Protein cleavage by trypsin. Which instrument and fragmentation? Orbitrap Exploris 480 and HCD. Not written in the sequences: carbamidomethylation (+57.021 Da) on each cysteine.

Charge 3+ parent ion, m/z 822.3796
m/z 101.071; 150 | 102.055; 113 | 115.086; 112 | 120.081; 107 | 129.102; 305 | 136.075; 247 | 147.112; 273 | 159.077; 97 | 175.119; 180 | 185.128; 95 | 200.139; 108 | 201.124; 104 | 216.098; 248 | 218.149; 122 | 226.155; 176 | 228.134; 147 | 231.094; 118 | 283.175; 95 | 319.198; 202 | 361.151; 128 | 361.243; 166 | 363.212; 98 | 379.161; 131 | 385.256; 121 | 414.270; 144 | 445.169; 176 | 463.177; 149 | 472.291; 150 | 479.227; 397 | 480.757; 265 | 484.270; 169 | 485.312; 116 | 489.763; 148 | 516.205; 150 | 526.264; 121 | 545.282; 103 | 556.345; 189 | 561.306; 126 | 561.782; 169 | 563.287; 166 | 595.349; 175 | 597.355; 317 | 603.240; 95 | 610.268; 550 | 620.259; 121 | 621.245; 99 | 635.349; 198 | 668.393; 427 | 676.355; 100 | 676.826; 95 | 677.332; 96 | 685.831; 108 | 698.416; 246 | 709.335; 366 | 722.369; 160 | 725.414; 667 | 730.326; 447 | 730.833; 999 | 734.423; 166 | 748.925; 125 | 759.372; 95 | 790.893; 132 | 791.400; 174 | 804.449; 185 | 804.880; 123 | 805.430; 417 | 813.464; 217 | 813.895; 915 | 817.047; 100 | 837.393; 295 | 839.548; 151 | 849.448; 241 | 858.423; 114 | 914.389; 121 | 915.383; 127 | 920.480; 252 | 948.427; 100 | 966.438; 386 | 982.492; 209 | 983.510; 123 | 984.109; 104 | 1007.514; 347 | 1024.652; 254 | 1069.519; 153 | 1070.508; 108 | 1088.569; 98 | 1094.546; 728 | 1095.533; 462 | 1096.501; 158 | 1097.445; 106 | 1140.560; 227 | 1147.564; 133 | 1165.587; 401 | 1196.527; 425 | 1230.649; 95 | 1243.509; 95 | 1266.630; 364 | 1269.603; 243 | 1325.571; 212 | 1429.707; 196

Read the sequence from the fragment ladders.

The 3+ precursor ion, m/z 822.3796, has neutral mass 2464.117 Da.

y series, reading in from the C-terminus, initial value water plus a proton (19.018):
y1 147.112: +128.094 = K
y2 218.149: +71.037 = A
y3 319.198: +101.049 = T
y4 479.227: +160.029 = C(+57.02)
y5 610.268: +131.041 = M
y6 709.335: +99.067 = V
y7 837.393: +128.058 = Q
y8 966.438: +129.045 = E
y10 1196.527: +230.089 = a gap (could be E + T, or M + V, in either order)
y11 1325.571: +129.044 = E
Subtracting the last y ion from MH+: 1139.55 = residues left unassigned

b ladder from the N-terminus, baseline proton = 1.007:
b(n) 484.270: +483.263 = residues left unassigned
b(n) 597.355: +113.085 = L/I
b(n) 668.393: +71.038 = A
b(n) 725.414: +57.021 = G
b(n) 982.492: +257.078 = a gap (could be C(+57.02) + P, in either order)
b(n) 1069.519: +87.027 = S
b(n) 1140.560: +71.041 = A
b(n) 1269.603: +129.043 = E

These steps get as far as {483.263}LAG{257.078}SAE{230.089}EQVMCTAK, leaving the gaps open. Read L as L or I.

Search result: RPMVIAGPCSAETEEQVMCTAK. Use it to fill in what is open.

RPMV weighs 483.263, for the gap of 483.263.
PC(cam) weighs 257.083, for the gap of 257.078.
TE weighs 230.090, for the gap of 230.089.
The whole peptide comes to 2464.122 Da, against 2464.117 measured.

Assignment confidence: firm
Identified fragments: {"y1": 147.112, "y2": 218.149, "y3": 319.198, "y4": 479.227, "y5": 610.268, "y6": 709.335, "y7": 837.393, "y8": 966.438, "y10": 1196.527, "y11": 1325.571, "b4": 484.270, "b5": 597.355, "b6": 668.393, "b7": 725.414, "b7++": 363.212, "b9": 982.492, "b10": 1069.519, "b11": 1140.560, "b12": 1269.603, "b13++": 685.831, "y1-H2O": 129.102, "y2-H2O": 200.139, "y2-NH3": 201.124, "y8-H2O": 948.427, "b8-H2O": 804.449, "b8-NH3": 805.430, "b10-H2O++": 526.264, "b11-H2O++": 561.782, "b13-H2O++": 676.826, "imm Q": 101.071, "imm E": 102.055, "b13-H2O++ isotope": 677.332}
Further peaks fit a co-eluting peptide: QSYTASSADVYSPIR/2 at m/z 822.90, with y1 175.119, b2 216.098, b3 379.161, y3 385.256, y5 635.349, y6 734.423, y7 849.448, y8 920.480, y9 1007.514, y10 1094.546, y11 1165.587, y12 1266.630